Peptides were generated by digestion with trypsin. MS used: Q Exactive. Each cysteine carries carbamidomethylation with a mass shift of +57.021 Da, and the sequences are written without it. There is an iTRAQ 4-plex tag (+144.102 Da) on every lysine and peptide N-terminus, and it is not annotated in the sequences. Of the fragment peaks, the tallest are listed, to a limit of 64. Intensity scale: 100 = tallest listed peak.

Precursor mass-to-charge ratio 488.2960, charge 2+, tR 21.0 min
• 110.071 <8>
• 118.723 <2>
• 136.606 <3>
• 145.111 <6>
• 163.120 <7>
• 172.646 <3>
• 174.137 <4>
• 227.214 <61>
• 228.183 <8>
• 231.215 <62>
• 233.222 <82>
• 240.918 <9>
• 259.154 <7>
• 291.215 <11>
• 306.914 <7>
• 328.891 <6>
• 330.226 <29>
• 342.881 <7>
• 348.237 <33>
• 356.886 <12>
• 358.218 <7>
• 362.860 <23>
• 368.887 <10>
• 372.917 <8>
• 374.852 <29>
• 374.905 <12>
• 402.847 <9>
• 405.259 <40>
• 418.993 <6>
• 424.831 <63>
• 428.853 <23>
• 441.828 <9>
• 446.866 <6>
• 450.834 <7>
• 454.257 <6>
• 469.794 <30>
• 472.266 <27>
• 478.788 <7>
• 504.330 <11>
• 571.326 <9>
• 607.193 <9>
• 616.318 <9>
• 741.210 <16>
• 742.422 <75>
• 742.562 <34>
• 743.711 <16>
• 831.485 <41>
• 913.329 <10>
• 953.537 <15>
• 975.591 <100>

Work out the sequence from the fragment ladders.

The precursor ion (m/z 488.2960, charge 2+) has a neutral mass of 974.577 Da.

y series, C-terminal end first, starting from the mass of water plus a proton (19.018):
y1 291.215: +272.197 = K(+144.10)
y2 348.237: +57.022 = G
y3 405.259: +57.022 = G
y4 504.330: +99.071 = V
Remaining mass between the last y ion and MH+: 471.25 = a stretch of undetermined residues

b series (read from the N-terminus; start 1.007, a proton):
b ion 259.154: +258.147 = a gap consistent with N, or G + G, after taking off the terminal +144.10
b ion 358.218: +99.064 = V
b ion 472.266: +114.048 = N
b ion 571.326: +99.060 = V
Delta (MH+ - H2O - last b): 386.25 = a gap, perhaps K(+144.10) + N

Together the steps give {258.147}VNVGGK, with each open stretch written as its mass.

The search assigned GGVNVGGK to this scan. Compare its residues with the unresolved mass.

258.147 Da is [iTRAQ4plex]-GG, whose residues add up to 258.145.
Whole peptide: calculated 974.575 Da, measured 974.577.

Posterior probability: 0.99
Peak identities:
  291.215 y(1) +K
  348.237 y(2) +G
  405.259 y(3) +G
  504.330 y(4) +V
  259.154 b(2) +GG
  358.218 b(3) +V
  472.266 b(4) +N
  571.326 b(5) +V
  454.257 b(4)-18
  174.137 a(1)
  330.226 a(3)
  975.591 parent
  145.111 intact tag